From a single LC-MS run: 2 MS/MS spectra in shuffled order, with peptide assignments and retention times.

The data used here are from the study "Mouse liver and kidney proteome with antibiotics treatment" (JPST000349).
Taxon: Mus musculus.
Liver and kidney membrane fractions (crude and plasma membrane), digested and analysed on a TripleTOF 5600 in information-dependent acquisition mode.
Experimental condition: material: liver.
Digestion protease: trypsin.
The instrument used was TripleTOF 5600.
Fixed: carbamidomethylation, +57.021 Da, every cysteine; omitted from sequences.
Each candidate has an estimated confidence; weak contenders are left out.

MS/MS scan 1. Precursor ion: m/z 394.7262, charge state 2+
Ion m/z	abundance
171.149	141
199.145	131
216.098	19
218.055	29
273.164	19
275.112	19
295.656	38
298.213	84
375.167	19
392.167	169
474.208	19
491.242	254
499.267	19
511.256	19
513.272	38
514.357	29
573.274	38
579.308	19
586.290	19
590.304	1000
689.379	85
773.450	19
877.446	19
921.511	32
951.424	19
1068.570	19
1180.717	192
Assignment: VVVVGCR (0.99)
Identified fragments: 392.167 y3; 491.242 y4; 590.304 y5; 295.656 y5²⁺; 689.379 y6; 199.145 b2; 298.213 b3; 474.208 y4-NH3; 573.274 y5-NH3; 171.149 a2
Eluted at 18.2 min

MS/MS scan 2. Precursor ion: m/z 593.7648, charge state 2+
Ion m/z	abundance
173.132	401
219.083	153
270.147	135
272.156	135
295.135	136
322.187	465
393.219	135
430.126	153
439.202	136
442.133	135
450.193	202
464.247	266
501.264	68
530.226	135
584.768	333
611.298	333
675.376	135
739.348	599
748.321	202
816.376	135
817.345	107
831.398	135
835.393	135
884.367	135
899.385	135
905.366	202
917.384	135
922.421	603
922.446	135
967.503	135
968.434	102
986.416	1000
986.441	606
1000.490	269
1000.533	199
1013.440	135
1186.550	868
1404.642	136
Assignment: SLSCQM[Oxidation]AAFR (0.90)
Identified fragments: 322.187 y2; 393.219 y3; 611.298 y5; 739.348 y6; 899.385 y7; 450.193 y7²⁺; 986.416 y8; 922.421 y8-CH4SO; 270.147 b3-H2O; 584.768 precursor-H2O²⁺
Eluted at 24.8 min